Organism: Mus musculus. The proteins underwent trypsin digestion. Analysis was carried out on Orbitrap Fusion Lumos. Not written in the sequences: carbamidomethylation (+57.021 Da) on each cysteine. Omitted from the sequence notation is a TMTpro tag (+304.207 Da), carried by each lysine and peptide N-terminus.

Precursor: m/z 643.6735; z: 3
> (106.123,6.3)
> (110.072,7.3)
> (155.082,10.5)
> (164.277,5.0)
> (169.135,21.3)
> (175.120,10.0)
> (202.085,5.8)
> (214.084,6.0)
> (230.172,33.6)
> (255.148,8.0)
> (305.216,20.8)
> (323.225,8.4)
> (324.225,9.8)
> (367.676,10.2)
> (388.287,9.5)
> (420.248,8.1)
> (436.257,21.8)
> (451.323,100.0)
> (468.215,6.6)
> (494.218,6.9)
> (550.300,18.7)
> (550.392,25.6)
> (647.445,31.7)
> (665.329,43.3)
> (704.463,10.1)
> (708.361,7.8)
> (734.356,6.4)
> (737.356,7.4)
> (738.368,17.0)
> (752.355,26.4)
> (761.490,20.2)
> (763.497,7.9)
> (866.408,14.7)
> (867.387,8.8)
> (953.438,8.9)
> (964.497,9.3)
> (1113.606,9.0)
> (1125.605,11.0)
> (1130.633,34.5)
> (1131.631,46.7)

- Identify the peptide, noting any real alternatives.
  MNDSNSSGAGGPVK (confidence 0.99)

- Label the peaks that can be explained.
  451.323  y1
550.392  y2
647.445  y3
324.225  y3 2+
704.463  y4
761.490  y5
436.257  b1
550.300  b2
665.329  b3
752.355  b4
866.408  b5
953.438  b6
734.356  b4-H2O
155.082  int(GP)
202.085  int(SN)
305.216  cleaved tag

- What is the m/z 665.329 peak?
  Peak m/z 665.329 -> b3: the first 3 residues (MND), charge 1+.

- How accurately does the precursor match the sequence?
  The calculated m/z is 643.6712, so the error is +3.5 ppm.

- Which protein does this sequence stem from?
  Ras-related protein Rab-8B (Rab8b, P61028), residues 177 to 190.